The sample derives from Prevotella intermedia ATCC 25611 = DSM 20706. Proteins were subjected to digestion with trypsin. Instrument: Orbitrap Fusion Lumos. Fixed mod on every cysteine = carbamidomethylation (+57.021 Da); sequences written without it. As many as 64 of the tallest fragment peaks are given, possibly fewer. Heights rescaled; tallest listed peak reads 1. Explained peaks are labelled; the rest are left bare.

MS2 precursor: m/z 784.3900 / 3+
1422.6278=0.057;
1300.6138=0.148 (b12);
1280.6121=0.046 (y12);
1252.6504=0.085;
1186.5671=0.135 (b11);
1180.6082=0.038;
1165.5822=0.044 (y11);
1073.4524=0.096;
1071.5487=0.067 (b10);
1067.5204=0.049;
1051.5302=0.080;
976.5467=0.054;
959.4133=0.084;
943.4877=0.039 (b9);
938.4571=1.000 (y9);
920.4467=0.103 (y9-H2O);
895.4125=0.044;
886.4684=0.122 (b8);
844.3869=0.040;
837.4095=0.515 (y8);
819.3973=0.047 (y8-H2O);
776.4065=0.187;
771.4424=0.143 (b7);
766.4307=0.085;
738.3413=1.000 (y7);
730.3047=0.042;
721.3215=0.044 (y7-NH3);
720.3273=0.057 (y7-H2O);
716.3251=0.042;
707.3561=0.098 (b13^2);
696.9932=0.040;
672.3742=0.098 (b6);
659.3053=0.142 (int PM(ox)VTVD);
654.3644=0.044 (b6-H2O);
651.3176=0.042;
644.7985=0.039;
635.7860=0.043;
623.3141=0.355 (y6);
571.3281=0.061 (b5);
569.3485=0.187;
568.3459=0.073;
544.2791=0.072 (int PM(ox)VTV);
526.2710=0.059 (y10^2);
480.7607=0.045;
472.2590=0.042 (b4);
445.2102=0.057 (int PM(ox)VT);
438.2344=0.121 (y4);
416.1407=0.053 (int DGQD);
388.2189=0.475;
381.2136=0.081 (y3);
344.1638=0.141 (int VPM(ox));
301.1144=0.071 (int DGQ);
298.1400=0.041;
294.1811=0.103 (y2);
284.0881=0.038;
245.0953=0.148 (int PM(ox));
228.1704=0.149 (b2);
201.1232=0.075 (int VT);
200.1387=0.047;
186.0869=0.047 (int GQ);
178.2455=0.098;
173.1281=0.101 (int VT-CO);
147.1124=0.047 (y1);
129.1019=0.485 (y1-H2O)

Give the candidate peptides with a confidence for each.
KVPM(ox)VTVDGQDNITVN(deam)GQGSFK
Chance of being right: 0.95
Not ruled out: KVP(ox)MVTVDGQDNITVN(deam)GQGSFK [0.05]
Positional isomers that this scan does not fully resolve.

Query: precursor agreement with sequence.
Error in ppm: +0.3 (calculated m/z 784.3898).

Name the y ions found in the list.
y1, y2, y3, y4, y6, y7, y8, y9, y10, y11 and y12.